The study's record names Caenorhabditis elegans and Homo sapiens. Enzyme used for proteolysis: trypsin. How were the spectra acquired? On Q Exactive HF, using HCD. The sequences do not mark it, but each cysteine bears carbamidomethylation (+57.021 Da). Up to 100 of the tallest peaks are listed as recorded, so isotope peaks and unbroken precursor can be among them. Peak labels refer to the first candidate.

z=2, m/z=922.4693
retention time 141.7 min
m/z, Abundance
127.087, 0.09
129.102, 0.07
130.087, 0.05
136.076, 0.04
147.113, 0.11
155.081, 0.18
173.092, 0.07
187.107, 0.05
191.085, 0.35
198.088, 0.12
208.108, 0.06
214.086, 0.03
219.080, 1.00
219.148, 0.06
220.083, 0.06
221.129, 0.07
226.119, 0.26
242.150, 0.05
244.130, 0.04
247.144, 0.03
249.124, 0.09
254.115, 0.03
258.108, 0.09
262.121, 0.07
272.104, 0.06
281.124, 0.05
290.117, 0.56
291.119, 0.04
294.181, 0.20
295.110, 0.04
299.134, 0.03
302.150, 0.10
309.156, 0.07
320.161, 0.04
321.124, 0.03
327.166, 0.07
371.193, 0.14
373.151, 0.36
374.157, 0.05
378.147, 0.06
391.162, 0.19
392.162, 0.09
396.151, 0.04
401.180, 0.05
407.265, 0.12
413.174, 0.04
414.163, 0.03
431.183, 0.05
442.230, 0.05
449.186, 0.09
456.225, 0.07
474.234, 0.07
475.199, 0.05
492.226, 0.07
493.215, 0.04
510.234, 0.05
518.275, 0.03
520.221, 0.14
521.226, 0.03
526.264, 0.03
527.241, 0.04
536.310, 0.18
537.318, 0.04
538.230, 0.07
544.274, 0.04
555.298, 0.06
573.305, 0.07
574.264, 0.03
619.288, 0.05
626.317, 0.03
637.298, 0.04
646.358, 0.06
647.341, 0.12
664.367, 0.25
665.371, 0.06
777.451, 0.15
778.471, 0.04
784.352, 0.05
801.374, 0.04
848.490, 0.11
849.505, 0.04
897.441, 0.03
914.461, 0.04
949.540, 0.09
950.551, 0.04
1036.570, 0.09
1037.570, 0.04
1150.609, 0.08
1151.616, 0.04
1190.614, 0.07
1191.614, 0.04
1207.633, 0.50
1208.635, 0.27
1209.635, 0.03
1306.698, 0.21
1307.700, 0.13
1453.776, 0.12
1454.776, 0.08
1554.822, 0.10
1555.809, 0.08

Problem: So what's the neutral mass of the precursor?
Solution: 1842.924 Da, which is the difference m/z − 1.00728 multiplied by 2.

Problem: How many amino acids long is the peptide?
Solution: It has 17 residues.

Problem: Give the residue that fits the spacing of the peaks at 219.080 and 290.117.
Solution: The spacing of 71.037 matches alanine (A), whose residue mass is 71.037.

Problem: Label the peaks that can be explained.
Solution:
129.102 → y1-H2O
130.087 → y1-NH3
147.113 → y1
155.081 → b2-CH4SO
173.092 → int(AT)
191.085 → a2
219.080 → b2
219.148 → int(FV-CO)
220.083 → b2 isotope
221.129 → int(TF-CO)
226.119 → b3-CH4SO
242.150 → int(IQ)
244.130 → int(AAT)
247.144 → int(FV)
249.124 → int(TF)
258.108 → int(QE)
262.121 → a3
272.104 → b3-H2O
290.117 → b3
291.119 → b3 isotope
294.181 → y2
302.150 → int(ATF-H2O)
320.161 → int(ATF)
327.166 → b4-CH4SO
371.193 → int(IQE)
373.151 → b4-H2O
374.157 → b4-H2O isotope
391.162 → b4
392.162 → b4 isotope
407.265 → y3
442.230 → int(AIQE)
474.234 → b5-CH4SO
520.221 → b5-H2O
521.226 → b5-H2O isotope
536.310 → y4
537.318 → y4 isotope
538.230 → b5
573.305 → b6-CH4SO
619.288 → b6-H2O
637.298 → b6
646.358 → y5-H2O
647.341 → y5-NH3
664.367 → y5
665.371 → y5 isotope
777.451 → y6
848.490 → y7
949.540 → y8
950.551 → y8 isotope
1036.570 → y9
1037.570 → y9 isotope
1150.609 → y10
1151.616 → y10 isotope
1190.614 → y11-NH3
1191.614 → y11-NH3 isotope
1207.633 → y11
1208.635 → y11 isotope
1209.635 → y11 2nd isotope
1306.698 → y12
1307.700 → y12 isotope
1453.776 → y13
1454.776 → y13 isotope
1554.822 → y14

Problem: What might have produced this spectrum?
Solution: M[+15.9949]AATFVGNSTAIQELFK
How sure: confident, 99%